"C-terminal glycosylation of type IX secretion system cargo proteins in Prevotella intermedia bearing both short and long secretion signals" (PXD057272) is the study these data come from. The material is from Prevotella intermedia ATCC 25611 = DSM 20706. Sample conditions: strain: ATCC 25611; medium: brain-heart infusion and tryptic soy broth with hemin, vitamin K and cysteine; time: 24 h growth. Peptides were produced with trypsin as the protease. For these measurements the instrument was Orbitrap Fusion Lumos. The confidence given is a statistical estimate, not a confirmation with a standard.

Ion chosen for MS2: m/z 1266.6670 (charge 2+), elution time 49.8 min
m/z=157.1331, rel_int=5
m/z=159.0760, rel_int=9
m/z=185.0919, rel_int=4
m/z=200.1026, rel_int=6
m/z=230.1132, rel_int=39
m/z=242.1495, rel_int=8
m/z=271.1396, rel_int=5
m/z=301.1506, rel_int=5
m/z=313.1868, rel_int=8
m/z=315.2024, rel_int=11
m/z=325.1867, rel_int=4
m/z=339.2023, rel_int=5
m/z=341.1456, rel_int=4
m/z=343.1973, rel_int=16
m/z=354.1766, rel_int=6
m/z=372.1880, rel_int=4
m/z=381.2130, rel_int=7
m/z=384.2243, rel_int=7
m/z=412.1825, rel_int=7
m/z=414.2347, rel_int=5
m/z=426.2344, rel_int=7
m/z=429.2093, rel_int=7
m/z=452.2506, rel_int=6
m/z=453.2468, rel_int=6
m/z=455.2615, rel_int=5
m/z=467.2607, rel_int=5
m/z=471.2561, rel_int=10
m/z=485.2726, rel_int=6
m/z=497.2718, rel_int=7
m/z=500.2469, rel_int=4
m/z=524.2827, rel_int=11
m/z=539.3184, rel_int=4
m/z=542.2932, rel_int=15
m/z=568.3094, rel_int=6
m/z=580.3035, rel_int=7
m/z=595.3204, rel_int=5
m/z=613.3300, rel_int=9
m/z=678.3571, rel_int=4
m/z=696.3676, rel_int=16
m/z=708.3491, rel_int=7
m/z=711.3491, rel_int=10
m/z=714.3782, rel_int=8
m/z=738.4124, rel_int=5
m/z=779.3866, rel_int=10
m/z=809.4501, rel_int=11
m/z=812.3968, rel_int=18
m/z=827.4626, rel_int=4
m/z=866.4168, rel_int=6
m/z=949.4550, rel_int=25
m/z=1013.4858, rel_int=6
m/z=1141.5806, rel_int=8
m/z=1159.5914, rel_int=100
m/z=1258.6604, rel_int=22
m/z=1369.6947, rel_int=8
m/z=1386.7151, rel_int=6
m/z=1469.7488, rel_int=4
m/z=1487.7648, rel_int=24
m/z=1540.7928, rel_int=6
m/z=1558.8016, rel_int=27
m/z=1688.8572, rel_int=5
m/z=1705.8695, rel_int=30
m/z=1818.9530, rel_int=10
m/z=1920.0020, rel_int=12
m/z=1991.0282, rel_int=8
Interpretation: SAAIQAATLFATQVPLHTMQASFK [confident]
Modifications: none
Calculated monoisotopic mass: 2531.3206 Da
Precursor mass error: -0.5 ppm
Explained intensity: 84%
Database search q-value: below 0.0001
Residues whose order the peaks leave open: S1-A2, P15-L16, S22-K24
Matched peaks: {"159.08": "b2", "200.10": "internal QA", "230.11": "b3", "242.15": "internal IQ", "271.14": "internal QAA", "301.15": "internal ATQ", "313.19": "internal AIQ", "315.20": "a4", "325.19": "b4-H2O", "343.20": "b4", "372.19": "internal QAAT", "381.21": "y3", "384.22": "internal AAIQ", "426.23": "internal TQVP", "452.25": "y4", "453.25": "b5-H2O", "471.26": "b5", "524.28": "b6-H2O", "542.29": "b6", "580.30": "y5", "595.32": "b7-H2O", "613.33": "b7", "696.37": "b8-H2O", "708.35": "internal PLHTMQ", "711.35": "y6", "714.38": "b8", "809.45": "b9-H2O", "812.40": "y7", "827.46": "b9", "949.46": "y8", "1141.58": "y10-H2O", "1159.59": "y10", "1258.66": "y11", "1369.69": "y12-NH3", "1386.72": "y12", "1469.75": "y13-H2O", "1487.76": "y13", "1540.79": "y14-H2O", "1558.80": "y14", "1688.86": "y15-NH3", "1705.87": "y15", "1818.95": "y16", "1920.00": "y17", "1991.03": "y18"}